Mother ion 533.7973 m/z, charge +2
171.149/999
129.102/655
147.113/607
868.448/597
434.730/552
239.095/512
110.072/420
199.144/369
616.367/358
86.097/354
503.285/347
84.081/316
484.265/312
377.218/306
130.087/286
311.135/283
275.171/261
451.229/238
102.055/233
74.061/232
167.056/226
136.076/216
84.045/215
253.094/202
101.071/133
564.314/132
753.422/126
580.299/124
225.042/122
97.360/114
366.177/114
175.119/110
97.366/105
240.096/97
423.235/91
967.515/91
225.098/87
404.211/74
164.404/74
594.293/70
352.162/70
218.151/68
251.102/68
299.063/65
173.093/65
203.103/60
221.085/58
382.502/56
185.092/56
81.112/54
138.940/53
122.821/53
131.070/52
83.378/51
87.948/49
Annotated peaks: 84.045 -> immonium E-H2O, 84.081 -> immonium K-NH3, 86.097 -> immonium L/I, 102.055 -> immonium E, 110.072 -> immonium H, 129.102 -> y1-H2O, 130.087 -> y1-NH3, 147.113 -> y1, 171.149 -> a2, 199.144 -> b2, 218.151 -> y2, 225.098 -> internal-DH-CO, 253.094 -> internal-DH, 275.171 -> y3, 352.162 -> internal-VDH, 366.177 -> internal-DHI, 377.218 -> y7^2, 404.211 -> y4, 423.235 -> a4, 434.730 -> y8^2, 451.229 -> b4, 484.265 -> y9^2, 503.285 -> y5, 564.314 -> b5, 616.367 -> y6, 753.422 -> y7, 868.448 -> y8, 967.515 -> y9
Matches:
* VVDHIVEGAK | near certain, 99%
Molecular formula: C47H79N13O15
Intensity explained: 73%
Bond coverage: 9 of 9
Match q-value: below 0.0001
Species: Paracoccus denitrificans
Measured neutral mass: 1065.580 Da
Residues whose order the peaks leave open: none

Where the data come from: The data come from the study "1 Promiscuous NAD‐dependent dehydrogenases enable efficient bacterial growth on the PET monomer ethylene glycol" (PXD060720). This one is from Paracoccus denitrificans SD1. The sample: material: cells. Protease for the digest: trypsin. Note that the data were acquired on Orbitrap Exploris 480 with HCD fragmentation.